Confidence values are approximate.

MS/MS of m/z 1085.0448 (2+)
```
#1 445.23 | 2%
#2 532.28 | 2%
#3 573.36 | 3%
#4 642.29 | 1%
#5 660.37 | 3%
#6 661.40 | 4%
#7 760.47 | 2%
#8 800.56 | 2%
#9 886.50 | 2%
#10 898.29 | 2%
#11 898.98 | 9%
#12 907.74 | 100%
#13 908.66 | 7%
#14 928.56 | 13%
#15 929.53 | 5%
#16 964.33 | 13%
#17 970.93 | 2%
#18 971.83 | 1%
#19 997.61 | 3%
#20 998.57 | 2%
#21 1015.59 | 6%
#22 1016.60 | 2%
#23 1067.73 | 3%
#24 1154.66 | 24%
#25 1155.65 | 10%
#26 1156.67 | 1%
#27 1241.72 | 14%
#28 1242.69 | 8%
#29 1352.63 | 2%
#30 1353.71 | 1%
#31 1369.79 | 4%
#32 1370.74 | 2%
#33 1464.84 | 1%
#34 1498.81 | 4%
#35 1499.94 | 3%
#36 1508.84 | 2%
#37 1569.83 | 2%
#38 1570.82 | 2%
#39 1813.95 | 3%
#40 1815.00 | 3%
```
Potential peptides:
* EIIPFAEQSPEPAVEDLER: 99%
Formula: C96H149N23O34; Theoretical neutral mass: 2168.0637 Da; Matched intensity: 80%; Cleavages seen: 9 of 18; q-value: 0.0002; Protein: Pyruvate dehydrogenase E1 component subunit alpha (pdhA, A0A1E7YTB1); Residues: 297-315; Protein's organism: Acidithiobacillus caldus; Observed mass: 2168.075 Da; Order taken from the database: E1-I2, P4-F5, Q8-S9, P10-A13, D16-R19
Labelled peaks:
ion	m/z
y4	532.28
y5	661.40
y6	760.47
b7	800.56
y16^2	907.74
y8 or b8	928.56
y17^2	964.33
b9-18	997.61
b9	1015.59
b9 M+1	1016.60
y10	1154.66
y10 M+1	1155.65
y11 or b11	1241.72
y12	1369.79
y12 M+1	1370.74
y13	1498.81
y13 M+1	1499.94
b14	1508.84
y14	1569.83
y14 M+1	1570.82
y16	1813.95
y16 M+1	1815.00

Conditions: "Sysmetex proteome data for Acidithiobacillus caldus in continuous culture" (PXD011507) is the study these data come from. Sampled organism(s): Acidithiobacillus caldus. Recorded for this sample: strain: DSM 8584; genome: GCF_000175575.2; setting: axenic continuous culture, 38 °C; medium: Mackintosh basal salt medium with 5 mM potassium tetrathionate, pH 2.0. Cleaved with trypsin. Fragmentation: CID; instrument: LTQ Orbitrap Elite. Fragments were measured at unit resolution, so match them within 0.5 m/z.